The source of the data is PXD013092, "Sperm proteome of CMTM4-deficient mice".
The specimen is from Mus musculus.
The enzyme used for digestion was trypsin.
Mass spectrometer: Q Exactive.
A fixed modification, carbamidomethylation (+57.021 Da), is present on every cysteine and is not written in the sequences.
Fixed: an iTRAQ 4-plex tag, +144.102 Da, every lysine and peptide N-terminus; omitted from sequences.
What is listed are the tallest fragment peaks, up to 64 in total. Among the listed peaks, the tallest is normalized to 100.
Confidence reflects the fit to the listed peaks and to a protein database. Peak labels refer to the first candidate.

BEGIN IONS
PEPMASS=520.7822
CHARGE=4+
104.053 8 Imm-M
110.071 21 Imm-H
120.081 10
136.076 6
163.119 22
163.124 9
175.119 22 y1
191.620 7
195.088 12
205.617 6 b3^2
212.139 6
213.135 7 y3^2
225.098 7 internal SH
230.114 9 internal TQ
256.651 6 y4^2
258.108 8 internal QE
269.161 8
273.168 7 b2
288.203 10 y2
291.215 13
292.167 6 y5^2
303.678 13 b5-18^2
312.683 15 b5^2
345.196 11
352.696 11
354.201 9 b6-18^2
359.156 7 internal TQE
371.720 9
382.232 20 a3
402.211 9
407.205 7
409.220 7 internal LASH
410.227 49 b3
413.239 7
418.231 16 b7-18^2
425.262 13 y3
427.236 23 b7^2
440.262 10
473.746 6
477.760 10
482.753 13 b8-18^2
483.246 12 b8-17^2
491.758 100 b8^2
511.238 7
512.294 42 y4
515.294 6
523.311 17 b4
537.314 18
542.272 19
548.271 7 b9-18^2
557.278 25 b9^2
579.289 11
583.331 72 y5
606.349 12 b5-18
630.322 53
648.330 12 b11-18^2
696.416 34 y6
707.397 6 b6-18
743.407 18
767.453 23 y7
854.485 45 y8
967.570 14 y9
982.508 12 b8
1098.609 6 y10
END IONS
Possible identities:
1. GAHLTTQEMLSALASHIR (0.99)
Chemical formula: C86[13C]3H150N27[15N]O27S
Calculated mass: 2079.1017 Da
Precursor error: -1.0 ppm
From protein: Large ribosomal subunit protein mL53 (Mrpl53, Q9D1H8)
Observed mass: 2079.100 Da
Stretches of unproven order: G1-A2, T6-Q7